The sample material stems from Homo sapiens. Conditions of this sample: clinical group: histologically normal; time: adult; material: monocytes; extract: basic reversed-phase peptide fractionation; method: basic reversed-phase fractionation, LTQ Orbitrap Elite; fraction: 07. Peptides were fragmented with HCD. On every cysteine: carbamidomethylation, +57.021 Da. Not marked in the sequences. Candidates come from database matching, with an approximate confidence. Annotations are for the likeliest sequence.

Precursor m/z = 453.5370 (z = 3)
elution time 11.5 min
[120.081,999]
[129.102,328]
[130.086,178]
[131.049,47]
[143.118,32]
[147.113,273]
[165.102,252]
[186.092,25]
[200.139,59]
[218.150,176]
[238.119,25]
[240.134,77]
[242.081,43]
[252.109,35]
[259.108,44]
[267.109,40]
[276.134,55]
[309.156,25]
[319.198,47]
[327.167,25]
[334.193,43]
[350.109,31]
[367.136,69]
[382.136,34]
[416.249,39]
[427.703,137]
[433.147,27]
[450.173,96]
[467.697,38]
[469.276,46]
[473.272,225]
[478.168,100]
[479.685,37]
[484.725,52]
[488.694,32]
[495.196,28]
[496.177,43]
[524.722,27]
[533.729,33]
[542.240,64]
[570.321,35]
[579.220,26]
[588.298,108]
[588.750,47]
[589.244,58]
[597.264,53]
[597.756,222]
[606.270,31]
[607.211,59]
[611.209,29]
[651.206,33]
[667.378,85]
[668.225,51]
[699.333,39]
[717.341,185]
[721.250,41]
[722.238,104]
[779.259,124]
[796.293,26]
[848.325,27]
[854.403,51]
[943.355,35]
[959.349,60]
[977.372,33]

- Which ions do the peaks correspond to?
  147.113 (y1 +K) | 218.150 (y2 +A) | 319.198 (y3 +T) | 416.249 (y4 +P) | 473.272 (y5 +G) | 588.298 (y6 +D) | 717.341 (y7 +E) | 854.403 (y8 +H) | 427.703 (y8^2) | 484.725 (y9^2 +N) | 542.240 (y10^2 +D) | 606.270 (y11^2 +Q) | 276.134 (b2 +FQ) | 943.355 (b8) | 129.102 (y1-H2O) | 130.086 (y1-NH3) | 200.139 (y2-H2O) | 699.333 (y7-H2O) | 533.729 (y10-NH3^2) | 597.264 (y11-H2O^2) | 259.108 (b2-NH3) | 252.109 (int NH) | 267.109 (int HE) | 327.167 (int GPTA) | 367.136 (int DNH) | 382.136 (int HED) | 495.196 (int QDNH) | 496.177 (int DNHE) | 120.081 (F immonium)

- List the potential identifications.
  FQDNHEDGPTAK (confident, 99%)

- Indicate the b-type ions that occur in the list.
  b2 and b8.